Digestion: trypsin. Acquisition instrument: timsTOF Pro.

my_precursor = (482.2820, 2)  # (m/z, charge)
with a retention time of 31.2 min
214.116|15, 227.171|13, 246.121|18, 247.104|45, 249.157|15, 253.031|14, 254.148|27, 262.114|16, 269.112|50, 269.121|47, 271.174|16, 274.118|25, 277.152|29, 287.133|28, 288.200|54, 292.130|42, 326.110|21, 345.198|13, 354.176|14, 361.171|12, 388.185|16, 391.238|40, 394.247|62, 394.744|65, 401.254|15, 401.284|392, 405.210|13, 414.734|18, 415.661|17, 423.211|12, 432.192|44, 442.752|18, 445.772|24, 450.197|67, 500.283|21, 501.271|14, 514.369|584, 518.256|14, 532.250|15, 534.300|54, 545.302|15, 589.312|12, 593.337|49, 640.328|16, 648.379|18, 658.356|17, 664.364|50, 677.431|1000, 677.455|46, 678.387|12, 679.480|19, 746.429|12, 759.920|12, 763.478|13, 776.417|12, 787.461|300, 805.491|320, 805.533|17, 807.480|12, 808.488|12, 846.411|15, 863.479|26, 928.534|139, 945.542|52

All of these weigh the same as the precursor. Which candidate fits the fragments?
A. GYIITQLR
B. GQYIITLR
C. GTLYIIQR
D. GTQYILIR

D fits best.

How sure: near certain
Peak labels: internal-YI-CO (249.157) | b3-H2O (269.121) | y2-NH3 (271.174) | internal-YI (277.152) | b3 (287.133) | y2 (288.200) | internal-QY (292.130) | y3 (401.284) | internal-QYI (405.210) | b4 (450.197) | y4 (514.369) | b6-H2O (658.356) | y5 (677.431) | y6 (805.491)